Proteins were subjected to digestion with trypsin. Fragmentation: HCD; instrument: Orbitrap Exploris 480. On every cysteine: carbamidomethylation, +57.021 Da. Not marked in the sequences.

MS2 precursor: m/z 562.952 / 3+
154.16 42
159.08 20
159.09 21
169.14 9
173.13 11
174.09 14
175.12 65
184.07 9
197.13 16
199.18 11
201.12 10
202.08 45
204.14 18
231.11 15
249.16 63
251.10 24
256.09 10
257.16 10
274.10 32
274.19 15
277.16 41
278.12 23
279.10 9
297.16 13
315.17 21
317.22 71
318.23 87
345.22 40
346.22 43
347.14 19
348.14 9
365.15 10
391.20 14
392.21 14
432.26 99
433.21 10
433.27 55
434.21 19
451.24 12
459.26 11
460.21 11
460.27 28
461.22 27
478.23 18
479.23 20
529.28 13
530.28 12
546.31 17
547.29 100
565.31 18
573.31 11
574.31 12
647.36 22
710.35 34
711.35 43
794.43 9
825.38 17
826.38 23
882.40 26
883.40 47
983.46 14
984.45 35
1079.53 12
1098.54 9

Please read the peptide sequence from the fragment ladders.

The precursor at m/z 562.952 with charge 3+ has a neutral mass of 1685.834 Da.

y ladder, starting at 19.018 for water plus a proton, read from the C-terminus:
y1 175.12: +156.10 = R
y2 274.19: +99.07 = V
y3 345.22: +71.03 = A
y4 432.26: +87.04 = S
y5 547.29: +115.03 = D
y6 710.35: +163.06 = Y
y7 825.38: +115.03 = D
y8 882.40: +57.02 = G
y9 983.46: +101.06 = T
From the last y ion up to MH+: 703.38 = an unassigned stretch

b-ion series, N-terminus onward, starting at 1.007 (a proton):
b2 277.16: +276.15 = maybe L/I + Y; order not shown
b3 391.20: +114.04 = N
b4 478.23: +87.03 = S

Given the precursor mass, the b ion at 478.23 and the y ion at 983.46 break bonds that are 226.16 apart: a mass that would fit L/I + L/I

Combined: [276.15]NS[226.16]TGDYDSAVR. These steps give only the mass of each gap.

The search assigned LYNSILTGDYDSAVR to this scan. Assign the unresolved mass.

276.15 Da is LY, whose residues add up to 276.147.
226.16 Da is IL, whose residues add up to 226.168.
Total: 1685.826 Da calculated, 1685.834 Da from the precursor.

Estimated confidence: high, 99%
Fragment assignments: y1 175.12, a2 249.16, internal TGD-H2O 256.09, y2-NH3 257.16, internal TGD 274.10, y2 274.19, b2 277.16, internal NSI-H2O 297.16, internal NSI 315.17, y3 345.22, internal YNS-H2O 347.14, internal YNS 365.15, b3 391.20, y4 432.26, b4-H2O 460.21, b4 478.23, y5-H2O 529.28, y5 547.29, b5-H2O 573.31, y6 710.35, y7 825.38, y8 882.40, y9 983.46, y10-NH3 1079.53